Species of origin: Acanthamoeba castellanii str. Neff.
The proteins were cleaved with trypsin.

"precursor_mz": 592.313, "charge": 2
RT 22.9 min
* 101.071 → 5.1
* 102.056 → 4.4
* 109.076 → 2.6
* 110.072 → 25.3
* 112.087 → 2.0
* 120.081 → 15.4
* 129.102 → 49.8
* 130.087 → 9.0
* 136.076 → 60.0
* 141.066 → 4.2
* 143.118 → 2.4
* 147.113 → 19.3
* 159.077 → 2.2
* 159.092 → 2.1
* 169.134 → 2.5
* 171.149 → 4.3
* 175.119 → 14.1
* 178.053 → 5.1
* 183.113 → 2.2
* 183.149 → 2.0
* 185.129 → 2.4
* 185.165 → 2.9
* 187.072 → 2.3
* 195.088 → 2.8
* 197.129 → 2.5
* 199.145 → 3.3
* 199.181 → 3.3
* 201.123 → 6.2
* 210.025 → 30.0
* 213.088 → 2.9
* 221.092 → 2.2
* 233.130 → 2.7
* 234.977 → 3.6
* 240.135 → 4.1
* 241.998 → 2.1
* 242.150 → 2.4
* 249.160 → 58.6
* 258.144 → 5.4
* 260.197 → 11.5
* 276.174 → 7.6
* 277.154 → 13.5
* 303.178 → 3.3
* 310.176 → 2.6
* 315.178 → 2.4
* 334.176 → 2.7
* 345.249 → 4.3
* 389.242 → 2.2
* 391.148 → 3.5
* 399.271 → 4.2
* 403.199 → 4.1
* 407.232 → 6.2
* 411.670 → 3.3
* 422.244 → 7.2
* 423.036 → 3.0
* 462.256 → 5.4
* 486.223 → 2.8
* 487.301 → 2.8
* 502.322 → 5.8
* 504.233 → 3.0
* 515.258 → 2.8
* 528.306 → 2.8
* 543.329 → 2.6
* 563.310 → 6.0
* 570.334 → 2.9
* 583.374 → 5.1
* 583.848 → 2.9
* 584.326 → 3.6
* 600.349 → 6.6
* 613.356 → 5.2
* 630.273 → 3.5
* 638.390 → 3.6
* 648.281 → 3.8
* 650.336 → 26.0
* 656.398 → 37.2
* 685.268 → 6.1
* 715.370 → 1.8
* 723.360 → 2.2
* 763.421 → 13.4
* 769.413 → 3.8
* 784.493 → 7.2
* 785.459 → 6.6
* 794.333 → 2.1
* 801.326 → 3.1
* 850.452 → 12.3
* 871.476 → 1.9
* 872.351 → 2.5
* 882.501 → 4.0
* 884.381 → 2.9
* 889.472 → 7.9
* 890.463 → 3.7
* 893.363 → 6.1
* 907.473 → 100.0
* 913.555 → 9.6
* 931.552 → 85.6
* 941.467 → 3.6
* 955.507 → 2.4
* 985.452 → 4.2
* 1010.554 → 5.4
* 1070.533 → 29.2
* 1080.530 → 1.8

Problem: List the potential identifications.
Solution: LYGSISTSDLK (99%)

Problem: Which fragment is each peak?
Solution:
129.102: y1-H2O
130.087: y1-NH3
136.076: Imm-Y
147.113: y1
183.113: SI-H2O internal
201.123: SI internal
221.092: YG internal
240.135: GSI-H2O internal
249.160: a2
258.144: GSI internal
260.197: y2
277.154: b2
334.176: b3
391.148: STSD internal
403.199: b4-H2O
462.256: y4
563.310: y5
650.336: y6
763.421: y7
850.452: y8
907.473: y9
1070.533: y10

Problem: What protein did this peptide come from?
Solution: CBS domain containing protein (ACA1_108800, L8GF48), residues 193 to 203.